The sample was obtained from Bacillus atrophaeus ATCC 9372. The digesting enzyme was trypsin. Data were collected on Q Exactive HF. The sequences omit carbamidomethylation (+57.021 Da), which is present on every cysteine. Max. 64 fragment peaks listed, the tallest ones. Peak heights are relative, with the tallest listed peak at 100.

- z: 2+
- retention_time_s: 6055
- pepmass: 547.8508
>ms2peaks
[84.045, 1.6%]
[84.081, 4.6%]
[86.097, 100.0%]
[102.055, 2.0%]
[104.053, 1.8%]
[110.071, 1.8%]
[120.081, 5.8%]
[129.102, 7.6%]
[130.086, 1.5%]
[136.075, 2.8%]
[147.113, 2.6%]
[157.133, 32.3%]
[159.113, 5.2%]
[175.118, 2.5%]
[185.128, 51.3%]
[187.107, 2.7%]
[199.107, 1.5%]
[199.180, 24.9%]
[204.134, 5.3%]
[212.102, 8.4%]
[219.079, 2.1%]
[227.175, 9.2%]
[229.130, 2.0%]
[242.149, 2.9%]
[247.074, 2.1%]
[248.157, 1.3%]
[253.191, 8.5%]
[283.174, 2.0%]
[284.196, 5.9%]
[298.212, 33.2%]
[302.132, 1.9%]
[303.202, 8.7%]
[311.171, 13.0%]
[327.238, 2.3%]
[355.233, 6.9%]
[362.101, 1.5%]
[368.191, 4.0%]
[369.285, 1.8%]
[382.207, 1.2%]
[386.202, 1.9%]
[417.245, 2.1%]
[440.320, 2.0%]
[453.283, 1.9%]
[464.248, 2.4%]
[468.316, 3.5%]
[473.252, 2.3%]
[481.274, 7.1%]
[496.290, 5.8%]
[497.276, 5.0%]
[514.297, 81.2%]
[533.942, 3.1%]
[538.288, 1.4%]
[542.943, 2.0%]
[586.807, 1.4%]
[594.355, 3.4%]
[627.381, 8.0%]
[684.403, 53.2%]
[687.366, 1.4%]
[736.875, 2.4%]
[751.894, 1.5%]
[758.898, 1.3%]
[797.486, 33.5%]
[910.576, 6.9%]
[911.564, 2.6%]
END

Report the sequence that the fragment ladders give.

The precursor at m/z 547.8508, charge 2+, has a neutral mass of 1093.687 Da.

We read the y series from the C-terminus, starting from water plus a proton (19.018):
y1 147.113: +128.095 = K
y2 204.134: +57.021 = G
y3 303.202: +99.068 = V
y4 417.245: +114.043 = N
y5 514.297: +97.052 = P
y6 627.381: +113.084 = L/I
y7 684.403: +57.022 = G
y8 797.486: +113.083 = L/I
y9 910.576: +113.090 = L/I
Last y -> MH+ (whole peptide): 184.12 = a gap, perhaps A + L/I

Reading the b ions from the N-terminus, with a proton (1.007) as the start:
b2 185.128: +184.121 = a gap, perhaps A + L/I
b3 298.212: +113.084 = L/I
b5 468.316: +170.104 = a gap, perhaps A + V, or G + L/I

Together the steps give [gap 184.121]LLGLPNVGK, with each open stretch written as its mass. L stands for leucine or isoleucine, which have the same mass.

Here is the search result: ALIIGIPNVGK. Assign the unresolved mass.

AL accounts for the 184.121 gap (calc. 184.121).
Whole peptide: calculated 1093.686 Da, measured 1093.687.

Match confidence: high
Matched peaks: {"immonium L/I": 86.10, "y5": 514.30, "y7": 684.40, "b2": 185.13, "y8": 797.49, "b3": 298.21, "a2": 157.13, "internal-LI-CO": 199.18, "internal-PNV": 311.17, "internal-LI": 227.18, "y3": 303.20, "internal-PN": 212.10, "y6": 627.38, "y1-H2O": 129.10, "y9": 910.58, "internal-IIG": 284.20, "y2": 204.13, "y5-NH3": 497.28, "immonium K-NH3": 84.08, "internal-PNVG": 368.19, "b5": 468.32, "y2-NH3": 187.11, "y1": 147.11, "y4": 417.25, "a5": 440.32, "y1-NH3": 130.09, "internal-GIPN": 382.21}